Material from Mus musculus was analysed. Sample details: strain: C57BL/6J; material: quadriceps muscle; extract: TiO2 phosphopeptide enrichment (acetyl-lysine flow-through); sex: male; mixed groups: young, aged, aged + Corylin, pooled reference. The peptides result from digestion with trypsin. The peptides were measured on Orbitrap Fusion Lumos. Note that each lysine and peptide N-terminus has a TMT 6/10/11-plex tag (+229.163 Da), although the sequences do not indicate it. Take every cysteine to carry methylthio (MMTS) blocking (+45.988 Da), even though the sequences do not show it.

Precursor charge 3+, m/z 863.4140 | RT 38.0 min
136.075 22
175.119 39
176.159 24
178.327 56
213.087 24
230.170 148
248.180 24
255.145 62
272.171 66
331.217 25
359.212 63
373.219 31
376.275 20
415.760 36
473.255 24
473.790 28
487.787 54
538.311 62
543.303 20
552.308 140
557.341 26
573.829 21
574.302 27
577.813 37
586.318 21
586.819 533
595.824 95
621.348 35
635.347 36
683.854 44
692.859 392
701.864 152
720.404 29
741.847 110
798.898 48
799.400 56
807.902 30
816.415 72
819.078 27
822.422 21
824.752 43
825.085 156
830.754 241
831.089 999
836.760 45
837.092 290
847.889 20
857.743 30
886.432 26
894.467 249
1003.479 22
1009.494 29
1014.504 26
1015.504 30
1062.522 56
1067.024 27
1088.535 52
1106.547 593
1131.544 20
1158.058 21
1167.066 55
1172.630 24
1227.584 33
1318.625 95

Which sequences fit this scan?
1. ENKGSES(+79.97)PDPDSSYALTPR: 98%

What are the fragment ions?
| m/z | ion |
|---|---|
| 136.075 | immonium Y |
| 175.119 | y1 |
| 213.087 | PD internal |
| 230.170 | cleaved tag |
| 255.145 | y2-NH3 |
| 272.171 | y2 |
| 331.217 | a1 |
| 359.212 | b1 |
| 373.219 | y3 |
| 415.760 | b3 2+ |
| 473.255 | b2 |
| 487.787 | b5 2+ |
| 543.303 | b6-H2O 2+ |
| 552.308 | b6 2+ |
| 557.341 | y5 |
| 586.819 | b7-H3PO4 2+ |
| 635.347 | b8-H3PO4 2+ |
| 692.859 | b9-H3PO4 2+ |
| 720.404 | y6 |
| 741.847 | b9 2+ |
| 798.898 | b11-H3PO4 2+ |
| 799.400 | b11-H3PO4 2+ isotope |
| 830.754 | precursor-H3PO4 3+ |
| 847.889 | b11 2+ |
| 857.743 | precursor-NH3 3+ |
| 894.467 | y8 |
| 1009.494 | y9 |
| 1088.535 | y10-H2O |
| 1106.547 | y10 |
| 1172.630 | b7-H3PO4 |
| 1318.625 | y12 |

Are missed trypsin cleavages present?
The number of missed sites is 1: after K3.